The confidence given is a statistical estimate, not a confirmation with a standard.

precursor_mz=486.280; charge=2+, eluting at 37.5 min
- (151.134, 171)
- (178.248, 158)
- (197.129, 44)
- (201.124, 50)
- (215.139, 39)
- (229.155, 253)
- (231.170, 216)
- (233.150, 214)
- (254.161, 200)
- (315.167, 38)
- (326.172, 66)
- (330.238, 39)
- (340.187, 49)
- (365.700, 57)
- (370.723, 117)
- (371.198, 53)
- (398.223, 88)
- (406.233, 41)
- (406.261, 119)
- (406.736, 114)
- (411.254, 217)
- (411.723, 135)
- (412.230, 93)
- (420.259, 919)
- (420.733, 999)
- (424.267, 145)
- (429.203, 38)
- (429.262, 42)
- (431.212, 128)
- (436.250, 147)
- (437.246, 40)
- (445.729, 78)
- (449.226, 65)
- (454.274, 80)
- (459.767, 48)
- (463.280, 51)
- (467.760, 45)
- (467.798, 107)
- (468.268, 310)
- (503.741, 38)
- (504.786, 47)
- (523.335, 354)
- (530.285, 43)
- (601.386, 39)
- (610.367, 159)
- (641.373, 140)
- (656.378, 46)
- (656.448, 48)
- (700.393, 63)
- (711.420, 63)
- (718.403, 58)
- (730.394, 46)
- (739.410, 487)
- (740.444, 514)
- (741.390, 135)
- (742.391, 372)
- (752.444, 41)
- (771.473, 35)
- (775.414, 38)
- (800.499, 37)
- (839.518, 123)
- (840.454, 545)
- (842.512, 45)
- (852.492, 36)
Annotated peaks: 233.15 is y2; 449.23 is y4; 718.40 is y7; 254.16 is b2; 424.27 is b4; 523.34 is b5; 610.37 is b6; 739.41 is b7; 840.45 is b8; 420.73 is b8^2; 215.14 is y2-H2O; 431.21 is y4-H2O; 530.29 is y5-H2O; 700.39 is y7-H2O; 406.26 is b4-H2O; 411.72 is b8-H2O^2; 711.42 is a7
Best match: RPGLVSETL
Est. probability: 0.99
Elemental formula: C42H74N12O14; Share of listed intensity explained: 41%; Cleavages seen: 6 of 8; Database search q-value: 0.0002; Protein match: Protein timeless homolog (TIMELESS, Q9UNS1); Location: 395-403; Protein's organism: Homo sapiens; Neutral mass: 970.545 Da; Residues whose order the peaks leave open: R1-P2, G3-L4

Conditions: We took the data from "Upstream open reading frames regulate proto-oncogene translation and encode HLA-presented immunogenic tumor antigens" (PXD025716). The sample was sourced from Homo sapiens. Conditions of this sample: material: CD34-enriched hematopoietic progenitor cells from mobilized blood; clinical group: benign (no hematological malignancy); extract: HLA class I peptides (W6/32 immunoaffinity); method: nano-LC-MS/MS, Orbitrap Fusion Lumos, CID, positive. The peptides were not produced by a protease digestion step. Spectra were acquired by CID fragmentation.